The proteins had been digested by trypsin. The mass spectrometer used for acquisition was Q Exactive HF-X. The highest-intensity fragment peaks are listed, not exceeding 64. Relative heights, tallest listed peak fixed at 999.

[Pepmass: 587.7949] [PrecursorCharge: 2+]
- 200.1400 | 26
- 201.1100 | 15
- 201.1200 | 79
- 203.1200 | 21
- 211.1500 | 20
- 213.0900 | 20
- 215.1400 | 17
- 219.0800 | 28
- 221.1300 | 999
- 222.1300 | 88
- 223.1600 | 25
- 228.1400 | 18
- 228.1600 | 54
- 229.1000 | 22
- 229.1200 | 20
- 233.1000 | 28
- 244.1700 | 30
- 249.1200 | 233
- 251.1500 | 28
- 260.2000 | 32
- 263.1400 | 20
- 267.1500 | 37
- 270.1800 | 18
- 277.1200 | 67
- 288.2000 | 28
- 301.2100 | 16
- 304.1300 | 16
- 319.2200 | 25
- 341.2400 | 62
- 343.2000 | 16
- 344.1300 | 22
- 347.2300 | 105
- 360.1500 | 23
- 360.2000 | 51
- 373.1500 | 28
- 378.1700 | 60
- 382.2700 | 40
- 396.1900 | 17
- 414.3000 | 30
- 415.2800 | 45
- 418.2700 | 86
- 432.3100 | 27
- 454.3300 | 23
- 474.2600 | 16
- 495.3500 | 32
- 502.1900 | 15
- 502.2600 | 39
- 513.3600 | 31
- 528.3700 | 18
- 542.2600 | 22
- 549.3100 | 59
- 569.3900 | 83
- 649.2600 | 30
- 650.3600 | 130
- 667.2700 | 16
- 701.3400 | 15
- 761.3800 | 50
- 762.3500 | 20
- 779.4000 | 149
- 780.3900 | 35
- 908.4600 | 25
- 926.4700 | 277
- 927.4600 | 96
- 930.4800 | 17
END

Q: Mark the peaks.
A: 260.2000 y2 +IK | 347.2300 y3 +S | 418.2700 y4 +A | 549.3100 y5 +M | 650.3600 y6 +T | 779.4000 y7 +E | 926.4700 y8 +F | 249.1200 b2 +TF | 396.1900 b3 +F | 761.3800 y7-H2O | 908.4600 y8-H2O | 221.1300 a2 | 277.1200 int(FE) | 378.1700 int(FET)

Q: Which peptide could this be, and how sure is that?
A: TFFETMASIK (almost certain, 99%)

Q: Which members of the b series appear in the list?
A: b2 and b3.

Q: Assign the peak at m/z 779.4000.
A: m/z 779.4000 is due to y7, that is, the last 7 residues (ETMASIK), charge 1+.

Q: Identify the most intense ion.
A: That peak, m/z 221.1300, is a2: the first 2 residues (TF), charge 1+, minus CO.